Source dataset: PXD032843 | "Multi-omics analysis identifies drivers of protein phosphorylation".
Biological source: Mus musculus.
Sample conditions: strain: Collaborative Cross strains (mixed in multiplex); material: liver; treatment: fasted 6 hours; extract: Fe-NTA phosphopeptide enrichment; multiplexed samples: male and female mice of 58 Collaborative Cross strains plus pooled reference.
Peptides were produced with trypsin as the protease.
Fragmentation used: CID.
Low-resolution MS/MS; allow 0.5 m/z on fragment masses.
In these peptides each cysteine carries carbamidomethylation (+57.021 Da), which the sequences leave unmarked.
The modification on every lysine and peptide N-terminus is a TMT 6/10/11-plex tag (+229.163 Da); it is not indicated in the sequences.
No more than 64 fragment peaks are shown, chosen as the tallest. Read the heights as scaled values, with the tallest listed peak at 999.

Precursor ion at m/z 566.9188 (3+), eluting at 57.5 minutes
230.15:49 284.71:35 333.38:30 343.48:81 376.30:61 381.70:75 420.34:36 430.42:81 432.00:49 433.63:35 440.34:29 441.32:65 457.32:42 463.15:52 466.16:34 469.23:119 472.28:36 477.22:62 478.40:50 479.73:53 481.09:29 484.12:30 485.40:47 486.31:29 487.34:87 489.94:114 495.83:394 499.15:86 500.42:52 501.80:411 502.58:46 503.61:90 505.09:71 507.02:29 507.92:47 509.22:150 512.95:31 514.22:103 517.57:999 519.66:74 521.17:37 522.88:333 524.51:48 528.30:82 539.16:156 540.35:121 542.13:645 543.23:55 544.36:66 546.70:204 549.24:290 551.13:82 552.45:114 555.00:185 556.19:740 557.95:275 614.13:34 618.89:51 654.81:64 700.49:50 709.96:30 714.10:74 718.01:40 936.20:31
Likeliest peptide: LPQPPEGQCYS[Phospho]N
Confidence: 85%
Close rivals: -
Modifications: phosphorylation on S11; Chemical formula: C67[13C]4H109N17[15N]O26PS; Monoisotopic mass: 1697.7323 Da; Bonds covered: 4 of 11; Residues the ladder does not order: Q3-Q8, Y10-N12
Peak annotations: [(343.48, "b(1)"), (440.34, "b(2)"), (463.15, "y(3)"), (539.16, "b(8)^2+")]